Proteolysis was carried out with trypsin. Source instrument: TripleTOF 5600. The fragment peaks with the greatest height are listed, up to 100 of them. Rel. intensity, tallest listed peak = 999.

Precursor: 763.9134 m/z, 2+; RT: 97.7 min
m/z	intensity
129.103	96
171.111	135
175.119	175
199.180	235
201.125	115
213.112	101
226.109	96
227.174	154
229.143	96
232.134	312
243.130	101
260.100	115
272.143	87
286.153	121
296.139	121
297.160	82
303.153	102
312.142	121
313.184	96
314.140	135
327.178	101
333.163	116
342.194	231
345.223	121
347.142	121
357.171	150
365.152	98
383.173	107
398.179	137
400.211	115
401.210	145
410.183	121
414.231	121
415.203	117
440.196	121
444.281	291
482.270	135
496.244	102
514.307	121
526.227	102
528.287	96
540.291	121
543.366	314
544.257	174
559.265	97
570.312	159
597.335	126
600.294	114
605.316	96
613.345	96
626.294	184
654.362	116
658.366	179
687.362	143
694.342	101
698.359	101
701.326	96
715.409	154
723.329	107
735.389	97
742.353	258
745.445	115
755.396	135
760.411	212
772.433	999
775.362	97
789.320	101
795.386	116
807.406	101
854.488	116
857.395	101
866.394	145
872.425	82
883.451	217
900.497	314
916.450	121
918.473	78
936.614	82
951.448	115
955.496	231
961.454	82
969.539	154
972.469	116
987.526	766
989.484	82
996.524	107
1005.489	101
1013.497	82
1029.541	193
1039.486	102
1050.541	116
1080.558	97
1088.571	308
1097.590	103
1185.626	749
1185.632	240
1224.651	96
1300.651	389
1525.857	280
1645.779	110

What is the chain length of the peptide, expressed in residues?
Peptide length = 15 residues.

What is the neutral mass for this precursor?
1525.812 Da, from (m/z − 1.00728) × 2.

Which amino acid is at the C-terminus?
R, arginine.

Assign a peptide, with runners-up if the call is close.
LLDPTSQGGDVVIGR (prob. 99%)

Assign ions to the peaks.
175.119 is y1, 199.180 is a2, 227.174 is b2, 345.223 is y3, 543.366 is y5, 698.359 is y14-H2O++, 715.409 is y7, 755.396 is b7, 772.433 is y8, 795.386 is b8-NH3, 900.497 is y9, 987.526 is y10, 1088.571 is y11, 1185.626 is y12, 1300.651 is y13

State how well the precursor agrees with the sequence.
Calculated m/z: 763.9123; error: +1.5 ppm.

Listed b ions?
b2 and b7.